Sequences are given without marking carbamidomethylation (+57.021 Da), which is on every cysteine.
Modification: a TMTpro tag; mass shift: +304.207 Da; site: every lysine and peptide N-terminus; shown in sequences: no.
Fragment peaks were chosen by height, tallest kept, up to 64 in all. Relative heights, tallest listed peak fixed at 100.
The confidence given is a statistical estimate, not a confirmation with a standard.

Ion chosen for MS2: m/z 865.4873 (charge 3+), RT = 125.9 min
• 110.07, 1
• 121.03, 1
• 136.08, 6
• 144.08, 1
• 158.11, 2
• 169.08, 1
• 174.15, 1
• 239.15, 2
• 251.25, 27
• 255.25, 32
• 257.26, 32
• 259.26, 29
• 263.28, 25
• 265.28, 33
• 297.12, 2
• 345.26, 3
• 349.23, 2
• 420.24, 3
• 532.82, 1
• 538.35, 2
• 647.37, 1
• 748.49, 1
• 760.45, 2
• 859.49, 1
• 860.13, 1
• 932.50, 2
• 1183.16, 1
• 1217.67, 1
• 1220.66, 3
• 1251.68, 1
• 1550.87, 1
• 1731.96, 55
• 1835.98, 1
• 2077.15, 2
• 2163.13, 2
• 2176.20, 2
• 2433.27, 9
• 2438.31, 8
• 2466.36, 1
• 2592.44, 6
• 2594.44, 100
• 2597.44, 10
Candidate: DVQIGDIVTVGECRPLSK
Assignment confidence: fairly high, 90%
Lower-ranked matches: none
Chemical formula: C100[13C]14H194N26[15N]4O35S | Precursor error: +0.2 ppm | Share of listed intensity explained: 27% | Cleavages seen: 7 of 17 | Observed mass: 2593.440 Da | Residues the ladder does not order: V2-Q3, G5-D6, I7-E12, C13-R14, P15-L16, S17-K18
Interpreted peaks: 420.24 = b1 | 532.82 = y6(2+) | 538.35 = y2 | 647.37 = b3 | 748.49 = y4 | 760.45 = b4 | 859.49 = precursor-H2O(3+) | 932.50 = b6 | 2594.44 = precursor

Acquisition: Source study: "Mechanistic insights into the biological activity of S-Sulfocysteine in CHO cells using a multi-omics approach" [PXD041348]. The sample was obtained from Cricetulus griseus. Sample details: run type: fraction series; strain: CHO-K1 GS; material: cells; extract: tryptic peptides, high pH reversed-phase fraction; fraction: fraction 3. Digestion: trypsin. MS/MS acquired on timsTOF Pro.